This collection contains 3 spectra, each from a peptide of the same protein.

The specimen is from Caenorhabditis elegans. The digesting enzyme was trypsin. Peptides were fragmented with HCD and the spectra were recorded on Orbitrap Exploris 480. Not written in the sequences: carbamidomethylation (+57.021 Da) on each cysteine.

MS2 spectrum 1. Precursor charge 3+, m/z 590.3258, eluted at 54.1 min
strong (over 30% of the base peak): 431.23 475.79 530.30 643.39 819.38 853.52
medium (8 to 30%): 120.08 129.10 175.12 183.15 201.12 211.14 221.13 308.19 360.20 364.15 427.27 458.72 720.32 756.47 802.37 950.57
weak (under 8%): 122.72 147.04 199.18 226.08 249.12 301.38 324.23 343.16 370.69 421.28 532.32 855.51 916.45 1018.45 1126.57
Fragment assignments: {"175.12": "y1", "360.20": "y3", "431.23": "y4", "530.30": "y5", "643.39": "y6", "756.47": "y7", "853.52": "y8", "427.27": "y8++", "950.57": "y9", "475.79": "y9++", "249.12": "b2", "364.15": "b3", "720.32": "b6", "819.38": "b7", "916.45": "b8", "1126.57": "b10", "221.13": "a2", "183.15": "int. PI-CO", "211.14": "int. PI", "308.19": "int. PPI", "324.23": "int. PIL", "421.28": "int. PPIL", "120.08": "imm(F)"}
Leading candidate: FTDIENVPPILVAANR, 99%

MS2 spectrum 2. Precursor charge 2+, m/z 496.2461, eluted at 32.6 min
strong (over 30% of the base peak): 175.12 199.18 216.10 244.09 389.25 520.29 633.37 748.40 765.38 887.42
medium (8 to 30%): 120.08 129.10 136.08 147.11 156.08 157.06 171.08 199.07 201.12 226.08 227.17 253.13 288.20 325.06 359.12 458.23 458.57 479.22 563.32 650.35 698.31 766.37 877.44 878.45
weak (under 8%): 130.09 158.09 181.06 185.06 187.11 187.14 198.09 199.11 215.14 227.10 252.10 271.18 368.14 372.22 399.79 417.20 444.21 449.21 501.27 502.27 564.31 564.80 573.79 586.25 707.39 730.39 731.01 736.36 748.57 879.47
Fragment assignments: {"175.12": "y1", "288.20": "y2", "389.25": "y3", "520.29": "y4", "633.37": "y5", "748.40": "y6", "877.44": "y7", "244.09": "b2", "359.12": "b3", "158.09": "y1-NH3", "271.18": "y2-NH3", "372.22": "y3-NH3", "502.27": "y4-H2O", "730.39": "y6-H2O", "226.08": "b2-H2O", "216.10": "a2", "187.14": "int. TL-CO", "215.14": "int. TL", "878.45": "y7 isotope"}
Leading candidate: NEDLMTLR, 99%

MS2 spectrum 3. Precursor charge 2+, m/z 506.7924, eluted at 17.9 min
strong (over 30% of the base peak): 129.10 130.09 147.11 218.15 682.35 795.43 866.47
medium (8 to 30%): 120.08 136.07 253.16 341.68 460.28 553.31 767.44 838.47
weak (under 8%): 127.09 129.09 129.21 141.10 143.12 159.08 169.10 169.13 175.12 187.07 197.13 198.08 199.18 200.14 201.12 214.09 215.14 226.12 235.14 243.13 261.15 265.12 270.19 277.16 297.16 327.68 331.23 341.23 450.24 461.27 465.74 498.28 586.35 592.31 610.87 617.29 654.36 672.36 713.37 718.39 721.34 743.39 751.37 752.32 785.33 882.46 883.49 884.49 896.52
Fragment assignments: {"147.11": "y1", "218.15": "y2", "331.23": "y3", "460.28": "y4", "672.36": "y6", "743.39": "y7", "450.24": "y8++", "270.19": "b2", "341.23": "b3", "553.31": "b5", "277.16": "b5++", "682.35": "b6", "341.68": "b6++", "795.43": "b7", "866.47": "b8", "129.10": "y1-H2O", "130.09": "y1-NH3", "200.14": "y2-H2O", "201.12": "y2-NH3", "882.46": "y8-NH3", "253.16": "b2-NH3", "654.36": "a6", "767.44": "a7", "838.47": "a8", "141.10": "int. AP-CO", "169.10": "int. AP", "215.14": "int. EI-CO", "243.13": "int. EI"}
Leading candidate: IRAPDEIAK, 99%

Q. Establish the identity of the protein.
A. Protein ECT2 (ect-2, Q9U364).

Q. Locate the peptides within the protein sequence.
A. NEDLMTLR (102-109), FTDIENVPPILVAANR (575-590), IRAPDEIAK (672-680).

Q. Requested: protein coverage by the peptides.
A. In residues: 33 of 932, or 4%.